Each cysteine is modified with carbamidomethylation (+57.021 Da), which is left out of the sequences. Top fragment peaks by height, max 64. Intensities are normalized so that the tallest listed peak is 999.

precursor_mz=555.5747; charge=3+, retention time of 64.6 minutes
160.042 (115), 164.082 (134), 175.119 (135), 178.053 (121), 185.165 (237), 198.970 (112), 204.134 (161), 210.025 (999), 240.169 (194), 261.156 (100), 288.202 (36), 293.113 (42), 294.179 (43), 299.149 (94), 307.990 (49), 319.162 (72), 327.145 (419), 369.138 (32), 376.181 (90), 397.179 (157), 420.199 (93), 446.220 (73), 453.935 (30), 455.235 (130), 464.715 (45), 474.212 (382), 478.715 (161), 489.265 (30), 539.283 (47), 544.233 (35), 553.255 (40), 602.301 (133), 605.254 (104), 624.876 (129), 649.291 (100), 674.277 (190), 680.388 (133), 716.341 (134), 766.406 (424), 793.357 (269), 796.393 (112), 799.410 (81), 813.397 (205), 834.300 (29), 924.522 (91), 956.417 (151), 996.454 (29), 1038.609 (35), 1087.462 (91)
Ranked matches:
- [Delta:H(2)C(2)]-HYFMSCPNFGHGGK, 85%
- other, 15%
Modified residues: an acetaldehyde adduct on the N-terminus | Calculated monoisotopic mass: 1663.7024 Da | Precursor mass error: -0.1 ppm | Bonds covered: 10 of 13 | Neutral mass: 1663.702 Da | Order taken from the database: S5-C6, G10-H11, G13-K14
What each peak is: 164.082 -> b1 | 204.134 -> y2 | 261.156 -> y3 | 299.149 -> a2 | 327.145 -> b2 | 446.220 -> a3 | 455.235 -> y5 | 474.212 -> b3 | 602.301 -> y6 | 605.254 -> b4 | 674.277 -> b5-H2O | 716.341 -> y7 | 813.397 -> y8 | 834.300 -> b6-H2O

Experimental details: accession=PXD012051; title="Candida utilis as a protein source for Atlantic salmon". Derived from Salmo salar. Sample conditions: material: blood plasma. Cleavage enzyme: trypsin. The instrument used was Q Exactive.